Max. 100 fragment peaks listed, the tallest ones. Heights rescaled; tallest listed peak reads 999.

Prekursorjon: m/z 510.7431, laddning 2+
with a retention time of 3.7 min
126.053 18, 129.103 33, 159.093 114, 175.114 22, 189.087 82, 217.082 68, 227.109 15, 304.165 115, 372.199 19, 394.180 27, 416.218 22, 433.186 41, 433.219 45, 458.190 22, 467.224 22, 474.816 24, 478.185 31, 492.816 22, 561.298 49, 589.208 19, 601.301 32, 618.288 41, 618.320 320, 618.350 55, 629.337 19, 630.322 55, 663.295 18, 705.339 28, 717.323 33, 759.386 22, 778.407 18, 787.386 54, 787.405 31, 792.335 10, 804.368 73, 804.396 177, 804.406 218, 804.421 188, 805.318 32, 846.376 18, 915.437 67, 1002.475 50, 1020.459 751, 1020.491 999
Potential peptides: {"SEWGKEER": "near certain"}
Modified residues: none; Calculated monoisotopic mass: 1019.4672 Da; Error: +4.3 ppm; Bond coverage: 6 of 7; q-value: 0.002; Observed mass: 1019.472 Da; Residues whose order the peaks leave open: K5-E6
Peak labels:
m/z 304.165: y2
m/z 561.298: y4
m/z 618.320: y5
m/z 804.396: y6
m/z 467.224: y7(2+)
m/z 217.082: b2
m/z 717.323: b6
m/z 846.376: b7
m/z 601.301: y5-NH3
m/z 787.386: y6-NH3
m/z 915.437: y7-H2O
m/z 189.087: a2
m/z 159.093: W immonium

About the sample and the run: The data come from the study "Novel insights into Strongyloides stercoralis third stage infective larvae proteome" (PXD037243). Species sampled: Strongyloides stercoralis. The study characterises the proteome of Strongyloides stercoralis infective third-stage larvae (iL3) cultured from the stool of an infected person. Identified proteins were annotated by GO and InterPro terms and screened for low homology and predicted B-cell epitopes to propose serodiagnostic candidates. There is no comparison between conditions. The sample: material: infective third-stage larvae (iL3); time: 3 days agar plate culture; extract: RapiGest SF in TEAB lysate, tryptic digest. Protease for the digest: trypsin. Acquired on TripleTOF 5600.